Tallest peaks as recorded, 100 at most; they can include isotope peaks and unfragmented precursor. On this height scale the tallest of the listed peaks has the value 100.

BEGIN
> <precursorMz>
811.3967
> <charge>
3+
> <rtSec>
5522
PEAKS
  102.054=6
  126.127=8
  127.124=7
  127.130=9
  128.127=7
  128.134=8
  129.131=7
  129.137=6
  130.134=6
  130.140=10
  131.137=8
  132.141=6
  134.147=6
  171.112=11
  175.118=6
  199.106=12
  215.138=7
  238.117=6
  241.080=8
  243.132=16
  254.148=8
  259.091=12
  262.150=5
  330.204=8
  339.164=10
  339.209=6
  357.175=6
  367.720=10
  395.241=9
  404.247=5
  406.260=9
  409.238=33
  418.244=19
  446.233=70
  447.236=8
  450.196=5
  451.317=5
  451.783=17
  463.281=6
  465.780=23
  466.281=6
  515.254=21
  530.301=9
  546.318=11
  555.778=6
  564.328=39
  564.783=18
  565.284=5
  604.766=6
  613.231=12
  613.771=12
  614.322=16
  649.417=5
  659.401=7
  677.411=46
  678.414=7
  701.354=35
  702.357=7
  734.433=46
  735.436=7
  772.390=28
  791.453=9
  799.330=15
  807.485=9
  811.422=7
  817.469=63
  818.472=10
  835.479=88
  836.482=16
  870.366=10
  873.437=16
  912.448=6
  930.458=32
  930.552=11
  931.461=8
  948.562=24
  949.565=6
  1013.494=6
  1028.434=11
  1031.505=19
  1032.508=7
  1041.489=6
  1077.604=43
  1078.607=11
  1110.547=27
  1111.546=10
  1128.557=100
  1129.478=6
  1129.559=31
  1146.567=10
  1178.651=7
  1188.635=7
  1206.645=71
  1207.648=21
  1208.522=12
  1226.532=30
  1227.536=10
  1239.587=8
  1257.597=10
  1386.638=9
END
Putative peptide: [+304.2071]-TGTLGTLEEPTGTASVS[+79.9663]PSSR
Assignment confidence: almost certain
Other possibilities: none in contention
Mods: a TMTpro tag on the N-terminus and phosphorylation on S17; Calculated mass: 2431.1804 Da; Backbone bonds with an ion: 17 of 20; Measured neutral mass: 2431.168 Da; Order taken from the database: G12-T13, S15-V16, P18-S19
Annotated peaks: 175.118 -> y1, 262.150 -> y2, 446.233 -> y4, 613.231 -> y5, 799.330 -> y7, 870.366 -> y8, 1028.434 -> y10, 1129.478 -> y11, 1226.532 -> y12, 613.771 -> y12 2+, 406.260 -> b1, 463.281 -> b2, 564.328 -> b3, 677.411 -> b4, 734.433 -> b5, 835.479 -> b6, 948.562 -> b7, 1077.604 -> b8, 1206.645 -> b9, 515.254 -> y5-H3PO4, 614.322 -> y6-H3PO4, 701.354 -> y7-H3PO4, 772.390 -> y8-H3PO4, 873.437 -> y9-H3PO4, 930.458 -> y10-H3PO4, 1031.505 -> y11-H3PO4, 1128.557 -> y12-H3PO4, 1208.522 -> y12-H2O, 564.783 -> y12-H3PO4 2+, 604.766 -> y12-H2O 2+, 1257.597 -> y13-H3PO4, 1386.638 -> y14-H3PO4, 546.318 -> b3-H2O, 659.401 -> b4-H2O, 817.469 -> b6-H2O, 930.552 -> b7-H2O, 1188.635 -> b9-H2O, 649.417 -> a4, 807.485 -> a6, 1178.651 -> a9, 171.112 -> internal-LG, 199.106 -> internal-PT, 215.138 -> internal-TL, 241.080 -> internal-EE-H2O, 243.132 -> internal-LE, 259.091 -> internal-EE, 357.175 -> internal-PTGT, 102.054 -> imm. E, 126.127 -> reporter, 127.124 -> reporter, 127.130 -> reporter, 128.127 -> reporter, 128.134 -> reporter, 129.131 -> reporter, 129.137 -> reporter, 130.134 -> reporter, 130.140 -> reporter, 131.137 -> reporter, 132.141 -> reporter, 134.147 -> reporter, 447.236 -> y4 isotope, 565.284 -> y12-H3PO4 2+ isotope, 678.414 -> b4 isotope, 702.357 -> y7-H3PO4 isotope, 735.436 -> b5 isotope, 818.472 -> b6-H2O isotope, 836.482 -> b6 isotope, 931.461 -> y10-H3PO4 isotope, 949.565 -> b7 isotope, 1032.508 -> y11-H3PO4 isotope, 1078.607 -> b8 isotope, 1129.559 -> y12-H3PO4 isotope, 1207.648 -> b9 isotope, 1227.536 -> y12 isotope

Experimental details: Recorded for this sample: fraction: 5. The proteins had been digested by trypsin. The experiment used HCD for fragmentation.